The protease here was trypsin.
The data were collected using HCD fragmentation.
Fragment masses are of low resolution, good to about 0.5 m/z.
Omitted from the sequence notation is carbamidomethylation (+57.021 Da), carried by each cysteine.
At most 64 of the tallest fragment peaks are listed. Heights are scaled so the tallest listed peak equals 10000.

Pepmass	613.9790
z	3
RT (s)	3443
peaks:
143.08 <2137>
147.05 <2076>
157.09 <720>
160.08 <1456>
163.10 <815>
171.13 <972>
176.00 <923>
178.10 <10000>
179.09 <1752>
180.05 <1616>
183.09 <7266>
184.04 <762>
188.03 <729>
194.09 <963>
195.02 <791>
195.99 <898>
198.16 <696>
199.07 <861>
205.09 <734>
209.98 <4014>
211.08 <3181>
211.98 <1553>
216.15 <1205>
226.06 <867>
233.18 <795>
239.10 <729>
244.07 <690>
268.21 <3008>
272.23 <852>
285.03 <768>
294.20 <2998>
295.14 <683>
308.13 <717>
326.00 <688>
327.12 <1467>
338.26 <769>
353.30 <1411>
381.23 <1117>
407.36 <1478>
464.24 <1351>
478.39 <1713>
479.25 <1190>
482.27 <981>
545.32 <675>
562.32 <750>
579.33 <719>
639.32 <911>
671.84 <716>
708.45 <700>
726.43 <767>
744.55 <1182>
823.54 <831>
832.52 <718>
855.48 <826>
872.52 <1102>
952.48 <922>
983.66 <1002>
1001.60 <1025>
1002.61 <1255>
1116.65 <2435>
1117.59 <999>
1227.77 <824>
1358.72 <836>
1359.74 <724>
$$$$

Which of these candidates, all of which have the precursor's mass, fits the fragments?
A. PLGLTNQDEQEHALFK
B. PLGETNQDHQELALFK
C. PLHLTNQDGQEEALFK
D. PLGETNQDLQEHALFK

A

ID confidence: 0.99
Fragment assignments: y1+ (147.05), a2+ (183.09), b3+ (268.21), y2+ (294.20), a4+ (353.30), b4+ (381.23), y3+ (407.36), y4+ (478.39), b5+ (482.27), b6-NH3+ (579.33), b13-H2O++ (708.45), y6-H2O+ (726.43), y6+ (744.55), y7-NH3+ (855.48), y7+ (872.52), y8+ (1001.60), y9+ (1116.65), y9+ iso1 (1117.59), y11+ (1358.72), y11+ iso1 (1359.74)